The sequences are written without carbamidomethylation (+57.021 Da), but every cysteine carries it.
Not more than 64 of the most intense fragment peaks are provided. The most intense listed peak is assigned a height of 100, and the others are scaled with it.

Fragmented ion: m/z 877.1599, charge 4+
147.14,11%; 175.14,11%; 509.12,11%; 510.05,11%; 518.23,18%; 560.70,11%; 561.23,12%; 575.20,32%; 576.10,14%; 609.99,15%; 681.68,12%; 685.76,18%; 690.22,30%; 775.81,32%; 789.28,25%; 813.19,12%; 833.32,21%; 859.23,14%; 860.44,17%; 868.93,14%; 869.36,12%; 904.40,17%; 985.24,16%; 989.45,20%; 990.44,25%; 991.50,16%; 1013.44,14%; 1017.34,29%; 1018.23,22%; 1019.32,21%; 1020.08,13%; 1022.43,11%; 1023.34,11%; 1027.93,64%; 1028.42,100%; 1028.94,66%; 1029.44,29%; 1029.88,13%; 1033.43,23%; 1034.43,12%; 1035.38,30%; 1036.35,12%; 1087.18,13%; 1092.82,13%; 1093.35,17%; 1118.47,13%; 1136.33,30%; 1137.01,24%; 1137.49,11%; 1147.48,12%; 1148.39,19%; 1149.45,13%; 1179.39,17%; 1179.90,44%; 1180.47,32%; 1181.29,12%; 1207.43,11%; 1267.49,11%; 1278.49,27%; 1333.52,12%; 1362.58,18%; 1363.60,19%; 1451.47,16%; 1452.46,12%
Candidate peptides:
1. ETEARDEM(ox)GLSSEPNFILHWNPFVDGANTGR 0.99
PTMs: oxidation on M8
Elemental formula: C151H225N43O52S
Calculated monoisotopic mass: 3504.6004 Da
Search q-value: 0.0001
Species: Mus musculus
Measured neutral mass: 3504.610 Da
Assigned peaks: 175.14 y1; 518.23 y5; 575.20 y6; 576.10 y6 isotope; 685.76 y18+++; 690.22 y7; 789.28 y8; 813.19 b7-H2O; 1017.34 b9-H2O; 1018.23 b9-H2O isotope; 1028.42 y18++; 1033.43 y10; 1034.43 y10 isotope; 1035.38 b9; 1036.35 b9 isotope; 1087.18 b19++; 1136.33 y20++; 1147.48 y11; 1148.39 b10; 1149.45 b10 isotope; 1179.39 y21++; 1180.47 b20++; 1207.43 a11; 1333.52 y12; 1451.47 b13; 1452.46 b13 isotope

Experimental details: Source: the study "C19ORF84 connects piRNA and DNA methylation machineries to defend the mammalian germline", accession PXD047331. The sample was taken from Mus musculus. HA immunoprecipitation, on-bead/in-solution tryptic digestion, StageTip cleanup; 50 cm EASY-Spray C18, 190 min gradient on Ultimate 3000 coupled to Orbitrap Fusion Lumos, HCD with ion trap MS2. The proteins had been digested by trypsin. Fragment spectra were generated by HCD and measured on Orbitrap Fusion Lumos. Fragment m/z values are accurate only to about 0.5.